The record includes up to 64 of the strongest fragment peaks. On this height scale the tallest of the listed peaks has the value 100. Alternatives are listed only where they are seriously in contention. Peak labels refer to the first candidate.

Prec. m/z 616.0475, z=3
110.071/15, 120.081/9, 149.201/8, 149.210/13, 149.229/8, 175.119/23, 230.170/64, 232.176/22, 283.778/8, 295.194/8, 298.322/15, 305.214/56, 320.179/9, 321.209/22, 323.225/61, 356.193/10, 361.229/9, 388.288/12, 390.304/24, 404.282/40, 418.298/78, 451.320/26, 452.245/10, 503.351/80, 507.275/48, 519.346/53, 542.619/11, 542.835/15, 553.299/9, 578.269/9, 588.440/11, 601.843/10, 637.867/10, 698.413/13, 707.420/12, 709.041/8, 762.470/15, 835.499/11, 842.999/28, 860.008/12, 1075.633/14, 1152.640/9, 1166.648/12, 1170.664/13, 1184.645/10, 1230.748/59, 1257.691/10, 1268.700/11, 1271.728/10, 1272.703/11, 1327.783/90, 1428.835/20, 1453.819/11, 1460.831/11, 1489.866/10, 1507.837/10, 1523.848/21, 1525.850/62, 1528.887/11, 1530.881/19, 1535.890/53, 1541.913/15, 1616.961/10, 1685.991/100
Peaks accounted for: 1327.783 y5 | 418.298 b1 | 305.214 cleaved tag | 519.346 b2 | 451.320 y1 | 390.304 a1 | 1428.835 y6 | 698.413 b6++
Ranked matches:
#1 [+304.2071]-LTWEEK[+304.2071]K[+304.2071]: low, 55%

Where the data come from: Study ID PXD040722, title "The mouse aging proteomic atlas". Species of origin: Mus musculus. Conditions of this sample: strain: C57BL/6J; genotype: wild type; mixed in run: ages 6, 15, 24 and 30 months. Digestion of the proteins employed trypsin. Instrument of acquisition: Orbitrap Fusion Lumos.